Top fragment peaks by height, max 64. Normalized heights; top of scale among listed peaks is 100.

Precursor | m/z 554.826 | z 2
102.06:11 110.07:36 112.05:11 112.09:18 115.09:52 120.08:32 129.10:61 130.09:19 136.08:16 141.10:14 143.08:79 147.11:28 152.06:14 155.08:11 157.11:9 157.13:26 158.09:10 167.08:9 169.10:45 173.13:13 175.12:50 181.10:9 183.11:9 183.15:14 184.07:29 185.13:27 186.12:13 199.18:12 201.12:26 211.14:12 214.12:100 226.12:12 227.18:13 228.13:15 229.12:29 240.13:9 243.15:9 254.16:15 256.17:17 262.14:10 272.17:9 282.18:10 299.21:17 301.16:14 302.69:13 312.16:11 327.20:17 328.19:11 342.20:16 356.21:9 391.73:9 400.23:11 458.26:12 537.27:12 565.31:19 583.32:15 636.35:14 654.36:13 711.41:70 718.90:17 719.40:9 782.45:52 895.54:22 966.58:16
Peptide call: AAALAPRPVDK
Assignment confidence: 0.99
Mods: none
Elemental formula: C49H85N15O14
Intensity explained: 49%
Cleavages seen: 7 of 10
Species: Neurospora crassa
Order taken from the database: P6-R7, P8-V9
What each peak is: 147.11 y1 | 262.14 y2 | 458.26 y4 | 711.41 y6 | 356.21 y6++ | 782.45 y7 | 391.73 y7++ | 895.54 y8 | 966.58 y9 | 143.08 b2 | 214.12 b3 | 327.20 b4 | 129.10 y1-H2O | 130.09 y1-NH3 | 115.09 a2 | 186.12 a3 | 299.21 a4 | 256.17 AAL internal | 282.18 LAP internal | 312.16 PVD internal | 565.31 PRPVD internal | 112.09 imm R-NH3

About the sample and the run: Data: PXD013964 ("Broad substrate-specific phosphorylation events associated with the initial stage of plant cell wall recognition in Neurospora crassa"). The origin of the sample is Neurospora crassa. enzyme=trypsin. The experiment used Q Exactive as its mass spectrometer.